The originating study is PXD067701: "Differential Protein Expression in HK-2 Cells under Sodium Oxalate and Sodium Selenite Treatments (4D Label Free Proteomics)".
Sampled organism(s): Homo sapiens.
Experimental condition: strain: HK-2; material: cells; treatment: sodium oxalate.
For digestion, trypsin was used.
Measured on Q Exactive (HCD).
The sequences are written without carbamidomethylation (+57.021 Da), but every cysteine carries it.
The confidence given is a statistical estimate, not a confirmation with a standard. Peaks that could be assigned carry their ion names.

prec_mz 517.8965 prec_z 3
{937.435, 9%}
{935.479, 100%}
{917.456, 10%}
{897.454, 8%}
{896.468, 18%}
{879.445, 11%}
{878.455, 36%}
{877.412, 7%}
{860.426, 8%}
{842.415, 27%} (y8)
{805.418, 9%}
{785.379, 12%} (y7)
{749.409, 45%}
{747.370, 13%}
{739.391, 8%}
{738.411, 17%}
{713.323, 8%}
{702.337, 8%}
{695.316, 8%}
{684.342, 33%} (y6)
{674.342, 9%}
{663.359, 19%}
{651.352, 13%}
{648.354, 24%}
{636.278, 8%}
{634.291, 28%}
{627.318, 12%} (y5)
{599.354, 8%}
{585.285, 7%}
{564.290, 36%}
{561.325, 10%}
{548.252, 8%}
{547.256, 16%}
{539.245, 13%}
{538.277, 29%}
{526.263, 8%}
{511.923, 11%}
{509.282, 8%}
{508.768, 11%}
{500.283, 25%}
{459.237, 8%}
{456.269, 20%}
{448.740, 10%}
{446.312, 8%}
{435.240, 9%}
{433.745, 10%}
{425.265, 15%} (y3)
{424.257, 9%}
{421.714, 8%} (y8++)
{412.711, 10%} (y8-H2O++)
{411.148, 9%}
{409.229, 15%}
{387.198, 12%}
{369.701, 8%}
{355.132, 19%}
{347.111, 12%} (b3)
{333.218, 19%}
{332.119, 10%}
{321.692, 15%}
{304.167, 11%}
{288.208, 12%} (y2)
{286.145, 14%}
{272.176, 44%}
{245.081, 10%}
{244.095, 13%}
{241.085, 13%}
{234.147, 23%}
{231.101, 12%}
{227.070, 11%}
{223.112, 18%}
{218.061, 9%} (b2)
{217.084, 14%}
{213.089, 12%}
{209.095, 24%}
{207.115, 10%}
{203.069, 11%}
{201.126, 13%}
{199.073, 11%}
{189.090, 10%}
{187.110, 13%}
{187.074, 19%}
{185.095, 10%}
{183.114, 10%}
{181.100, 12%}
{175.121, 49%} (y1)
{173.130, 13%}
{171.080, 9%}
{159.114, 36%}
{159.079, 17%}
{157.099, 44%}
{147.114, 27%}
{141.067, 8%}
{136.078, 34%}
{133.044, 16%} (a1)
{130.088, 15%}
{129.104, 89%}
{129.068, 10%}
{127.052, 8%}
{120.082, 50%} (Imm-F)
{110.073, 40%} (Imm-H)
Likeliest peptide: CGEESFGTGSDHIR
Match confidence: 0.85
Formula: C62H94N20O25S
Precursor mass error: +16.5 ppm
Intensity explained: 18%
Bonds covered: 9 of 13
Neutral mass: 1550.668 Da